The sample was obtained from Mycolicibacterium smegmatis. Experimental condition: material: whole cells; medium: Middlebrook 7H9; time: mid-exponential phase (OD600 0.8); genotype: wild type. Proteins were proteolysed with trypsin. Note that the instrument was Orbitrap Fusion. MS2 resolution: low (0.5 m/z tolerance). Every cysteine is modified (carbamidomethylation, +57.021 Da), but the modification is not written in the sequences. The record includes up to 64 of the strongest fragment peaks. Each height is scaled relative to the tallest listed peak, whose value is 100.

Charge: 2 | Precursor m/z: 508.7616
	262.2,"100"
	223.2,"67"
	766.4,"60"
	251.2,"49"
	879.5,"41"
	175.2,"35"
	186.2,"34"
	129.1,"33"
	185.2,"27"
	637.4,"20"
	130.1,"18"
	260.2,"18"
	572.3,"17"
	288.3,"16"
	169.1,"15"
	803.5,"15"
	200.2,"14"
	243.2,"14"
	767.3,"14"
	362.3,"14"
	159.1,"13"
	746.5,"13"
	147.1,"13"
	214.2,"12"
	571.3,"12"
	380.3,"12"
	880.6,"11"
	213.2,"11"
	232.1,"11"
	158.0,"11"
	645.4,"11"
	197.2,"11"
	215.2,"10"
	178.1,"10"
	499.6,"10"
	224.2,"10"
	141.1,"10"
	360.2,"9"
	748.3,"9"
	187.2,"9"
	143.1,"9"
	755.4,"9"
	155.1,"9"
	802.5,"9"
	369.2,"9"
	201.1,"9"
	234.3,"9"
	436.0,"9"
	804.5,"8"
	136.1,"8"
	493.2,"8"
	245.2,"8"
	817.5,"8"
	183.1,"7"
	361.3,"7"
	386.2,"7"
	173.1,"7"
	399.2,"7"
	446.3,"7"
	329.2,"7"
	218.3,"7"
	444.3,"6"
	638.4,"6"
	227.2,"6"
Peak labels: 175.2 [y(1)]; 223.2 [a(2)]; 245.2 [y(2)-NH3]; 251.2 [b(2)]; 262.2 [y(2)]; 360.2 [y(3)-NH3]; 362.3 [b(3)-H2O]; 380.3 [b(3)]; 493.2 [b(4)]; 637.4 [y(5)]; 638.4 [y(5) isotope]; 755.4 [b(6)]; 766.4 [y(6)]; 767.3 [y(6) isotope]; 879.5 [y(7)]; 880.6 [y(7) isotope]
Potential peptides:
1. HLELFDSR (0.99)
Formula: C45H69N13O14 | Error: -0.0 ppm | Observed mass: 1015.509 Da